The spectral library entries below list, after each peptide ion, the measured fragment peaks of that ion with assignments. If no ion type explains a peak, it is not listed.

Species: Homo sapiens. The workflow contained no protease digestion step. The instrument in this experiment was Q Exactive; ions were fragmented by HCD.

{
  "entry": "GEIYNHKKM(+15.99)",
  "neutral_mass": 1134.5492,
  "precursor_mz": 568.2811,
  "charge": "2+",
  "mz": [84.04, 84.08, 86.10, 110.07, 136.08, 159.08, 166.05, 187.07, 266.16, 272.16, 294.15, 300.16, 418.71, 422.24, 443.25, 466.74, 475.25, 485.76, 536.28, 539.77, 559.77, 673.34, 714.32, 836.41, 842.42, 949.48, 970.51],
  "rel": [16, 23, 100, 69, 16, 20, 36, 52, 10, 10, 22, 34, 39, 21, 9, 10, 41, 37, 55, 8, 33, 35, 9, 48, 13, 11, 9],
  "ann": ["imm(E-H2O)", "imm(K-NH3)", "imm(L/I)", "imm(H)", "imm(Y)", "a2+", "y1+", "b2+", "internal-HK", "a3+", "y2+", "b3+", "y6++", "y3+", "y7-CH4SO++", "y7-NH3++", "y7++", "b8++", "parent-CH4SO++", "y8++", "parent-NH3++", "y5+", "b6+", "y6+", "b7+", "y7+", "b8+"]
}
Confidence in the match: firm, 98%

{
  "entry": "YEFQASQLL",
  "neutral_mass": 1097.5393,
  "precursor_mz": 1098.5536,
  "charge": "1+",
  "mz": [86.10, 101.07, 120.08, 136.08, 287.13, 293.11, 347.17, 387.16, 400.22, 405.18, 440.18, 568.24, 611.28, 639.28, 708.30, 726.30, 836.36, 854.37, 949.44, 967.45],
  "rel": [58, 42, 47, 38, 39, 100, 41, 36, 41, 25, 44, 62, 22, 86, 31, 35, 43, 48, 26, 54],
  "ann": ["imm(L/I)", "imm(Q)", "imm(F)", "imm(Y)", "internal-QAS", "b2+", "internal-FQA", "internal-EFQ-H2O", "internal-ASQL", "internal-EFQ", "b3+", "b4+", "a5+", "b5+", "b6-H2O+", "b6+", "b7-H2O+", "b7+", "b8-H2O+", "b8+"]
}
Confidence in the match: good, 90%

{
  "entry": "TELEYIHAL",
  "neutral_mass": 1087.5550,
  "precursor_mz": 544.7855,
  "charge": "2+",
  "mz": [84.05, 86.10, 102.06, 110.07, 132.10, 136.08, 203.10, 209.10, 215.14, 231.10, 243.13, 340.20, 453.28, 616.35, 727.38, 745.39, 858.47],
  "rel": [32, 100, 35, 19, 43, 20, 80, 9, 12, 85, 41, 37, 8, 20, 23, 18, 35],
  "ann": ["imm(E-H2O)", "imm(L/I)", "imm(E)", "imm(H)", "y1+", "imm(Y)", "a2+", "internal-HA", "internal-EL-CO", "b2+", "internal-EL", "y3+", "y4+", "y5+", "y6-H2O+", "y6+", "y7+"]
}
Confidence in the match: firm, 99%